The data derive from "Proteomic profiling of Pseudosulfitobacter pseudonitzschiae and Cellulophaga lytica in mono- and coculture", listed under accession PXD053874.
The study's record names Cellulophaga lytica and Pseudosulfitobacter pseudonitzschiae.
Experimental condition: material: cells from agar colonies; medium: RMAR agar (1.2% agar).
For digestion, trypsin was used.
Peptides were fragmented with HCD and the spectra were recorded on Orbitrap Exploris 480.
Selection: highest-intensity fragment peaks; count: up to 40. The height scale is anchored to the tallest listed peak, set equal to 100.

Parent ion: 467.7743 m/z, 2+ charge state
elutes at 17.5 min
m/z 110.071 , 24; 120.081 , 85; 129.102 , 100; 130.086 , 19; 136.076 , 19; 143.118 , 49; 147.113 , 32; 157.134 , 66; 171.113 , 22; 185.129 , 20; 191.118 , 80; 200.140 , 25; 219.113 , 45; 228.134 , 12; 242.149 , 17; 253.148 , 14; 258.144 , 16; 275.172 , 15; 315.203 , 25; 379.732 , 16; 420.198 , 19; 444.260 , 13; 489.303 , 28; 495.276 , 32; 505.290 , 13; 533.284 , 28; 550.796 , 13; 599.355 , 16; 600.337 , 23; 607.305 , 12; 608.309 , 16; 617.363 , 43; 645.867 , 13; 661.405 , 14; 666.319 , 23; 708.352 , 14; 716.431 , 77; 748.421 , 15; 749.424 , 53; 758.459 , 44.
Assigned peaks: 120.081 is immonium F; 129.102 is y1-H2O; 130.086 is y1-NH3; 147.113 is y1; 191.118 is a2; 219.113 is b2; 258.144 is y2-NH3; 275.172 is y2; 489.303 is y4; 599.355 is y5-H2O; 600.337 is y5-NH3; 617.363 is y5; 716.431 is y6
Putative IDs:
1) AFVQTIQK 99%
Modified residues: none
Error: +6.1 ppm
Intensity explained: 48%
Cleavages seen: 5 of 7
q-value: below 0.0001
Source protein: OmpA/MotB domain protein (Celly_2225, F0RFS0)
Location: 213-220
Neutral mass: 933.534 Da
Looks chimeric with: IPAHNIPAFKPAK (3+, m/z 468.61): 315.203 is y3; 533.284 is b5; 661.405 is y6; 758.459 is y7